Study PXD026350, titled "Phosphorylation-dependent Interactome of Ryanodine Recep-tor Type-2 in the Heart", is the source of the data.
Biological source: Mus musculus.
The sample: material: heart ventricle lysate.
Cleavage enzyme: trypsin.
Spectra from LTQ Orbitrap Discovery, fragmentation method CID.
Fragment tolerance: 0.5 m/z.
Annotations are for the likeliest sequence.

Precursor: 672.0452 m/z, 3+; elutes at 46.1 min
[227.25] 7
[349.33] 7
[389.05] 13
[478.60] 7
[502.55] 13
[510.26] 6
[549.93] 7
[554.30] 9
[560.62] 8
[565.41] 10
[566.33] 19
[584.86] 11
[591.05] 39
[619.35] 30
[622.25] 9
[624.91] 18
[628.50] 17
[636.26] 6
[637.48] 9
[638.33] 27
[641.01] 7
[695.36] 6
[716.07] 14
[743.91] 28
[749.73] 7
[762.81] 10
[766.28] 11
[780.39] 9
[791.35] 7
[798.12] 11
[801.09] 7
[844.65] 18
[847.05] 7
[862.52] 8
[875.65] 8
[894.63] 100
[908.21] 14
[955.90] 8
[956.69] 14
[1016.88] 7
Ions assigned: y4 = 566.33, y6 = 766.28, y7 = 894.63, y13++ = 743.91, b2 = 227.25, b8 = 875.65, b12++ = 624.91, y16-H2O+++ = 591.05, b14-H2O++ = 716.07, b16-H2O++ = 847.05
Best candidate: ILTSLYALGTSKSIYVER - probable, 90%
Modified residues: none
Precursor mass error: -0.4 ppm
Matched intensity: 44%
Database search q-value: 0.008
From protein: Ryanodine receptor 2 (Ryr2, E9Q401)
Organism: Mus musculus
Measured neutral mass: 2013.114 Da